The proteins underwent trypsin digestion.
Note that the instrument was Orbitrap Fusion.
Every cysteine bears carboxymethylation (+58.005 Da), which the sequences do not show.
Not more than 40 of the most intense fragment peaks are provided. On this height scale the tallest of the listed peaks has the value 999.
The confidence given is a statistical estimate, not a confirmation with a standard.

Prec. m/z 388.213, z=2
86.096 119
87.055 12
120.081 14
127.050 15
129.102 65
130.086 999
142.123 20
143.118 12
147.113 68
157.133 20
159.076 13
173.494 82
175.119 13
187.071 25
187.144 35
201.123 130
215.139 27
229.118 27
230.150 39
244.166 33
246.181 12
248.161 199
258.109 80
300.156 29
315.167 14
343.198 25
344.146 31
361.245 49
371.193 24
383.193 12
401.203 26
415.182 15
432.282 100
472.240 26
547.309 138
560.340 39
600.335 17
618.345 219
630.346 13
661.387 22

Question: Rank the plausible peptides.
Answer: DLDAITK
Est. probability: 0.98
Also possible: none in contention

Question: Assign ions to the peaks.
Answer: 130.086 = y1-NH3+, 248.161 = y2+, 547.309 = y5+, 201.123 = a2+, 86.096 = imm. L/I, 432.282 = y4+, 147.113 = y1+, 129.102 = y1-H2O+, 361.245 = y3+, 230.150 = y2-H2O+, 187.144 = int(IT-CO), 344.146 = b3+, 300.156 = int(LDA), 215.139 = int(IT), 229.118 = b2+, 401.203 = int(DAIT), 187.071 = int(DA), 415.182 = b4+, 159.076 = int(DA-CO)

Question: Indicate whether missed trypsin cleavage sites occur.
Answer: Zero.